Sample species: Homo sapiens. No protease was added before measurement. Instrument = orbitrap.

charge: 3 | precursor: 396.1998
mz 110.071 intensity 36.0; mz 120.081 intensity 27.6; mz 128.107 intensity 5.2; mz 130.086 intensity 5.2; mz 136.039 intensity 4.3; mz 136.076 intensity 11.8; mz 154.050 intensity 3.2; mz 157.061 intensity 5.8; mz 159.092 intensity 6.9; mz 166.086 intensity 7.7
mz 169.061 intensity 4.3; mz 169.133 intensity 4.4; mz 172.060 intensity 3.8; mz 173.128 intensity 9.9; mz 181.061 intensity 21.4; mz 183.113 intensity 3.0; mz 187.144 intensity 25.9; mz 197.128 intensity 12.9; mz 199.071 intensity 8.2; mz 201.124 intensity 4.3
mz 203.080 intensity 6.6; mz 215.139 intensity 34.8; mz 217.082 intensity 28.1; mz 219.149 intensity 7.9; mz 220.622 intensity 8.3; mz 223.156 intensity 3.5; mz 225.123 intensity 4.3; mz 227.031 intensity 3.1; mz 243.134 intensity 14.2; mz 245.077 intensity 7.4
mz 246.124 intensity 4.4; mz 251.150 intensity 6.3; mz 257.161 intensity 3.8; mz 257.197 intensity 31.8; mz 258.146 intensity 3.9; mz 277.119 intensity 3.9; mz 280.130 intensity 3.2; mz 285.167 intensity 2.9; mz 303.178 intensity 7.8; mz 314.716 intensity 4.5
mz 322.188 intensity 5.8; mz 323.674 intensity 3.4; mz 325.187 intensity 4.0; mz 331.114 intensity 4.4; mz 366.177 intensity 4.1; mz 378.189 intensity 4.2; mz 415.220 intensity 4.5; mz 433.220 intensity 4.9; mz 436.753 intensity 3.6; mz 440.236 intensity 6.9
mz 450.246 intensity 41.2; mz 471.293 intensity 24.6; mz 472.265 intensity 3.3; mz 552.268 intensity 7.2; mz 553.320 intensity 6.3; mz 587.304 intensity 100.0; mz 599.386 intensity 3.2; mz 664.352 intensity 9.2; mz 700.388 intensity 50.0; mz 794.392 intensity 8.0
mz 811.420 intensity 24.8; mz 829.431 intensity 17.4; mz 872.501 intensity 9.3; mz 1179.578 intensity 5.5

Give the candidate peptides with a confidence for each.
DELELHQRF - 0.99

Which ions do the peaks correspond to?
| m/z | ion |
|---|---|
| 110.071 | immonium H |
| 120.081 | immonium F |
| 166.086 | y(1) |
| 215.139 | internal EL-CO |
| 217.082 | a(2) |
| 223.156 | internal LH-CO |
| 225.123 | internal EL-H2O |
| 243.134 | internal EL |
| 245.077 | b(2) |
| 251.150 | internal LH |
| 285.167 | internal QR |
| 322.188 | y(2) |
| 415.220 | y(6)++ |
| 433.220 | y(3)-NH3 |
| 450.246 | y(3) |
| 587.304 | y(4) |
| 700.388 | y(5) |
| 811.420 | y(6)-H2O |
| 829.431 | y(6) |

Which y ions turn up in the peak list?
y1, y2, y3, y4, y5 and y6.

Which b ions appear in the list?
b2.

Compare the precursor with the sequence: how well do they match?
Expected m/z 396.1999; deviation -0.2 ppm.

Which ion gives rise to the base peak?
m/z 587.304 is due to y(4), that is, the last 4 residues (HQRF), charge 1+.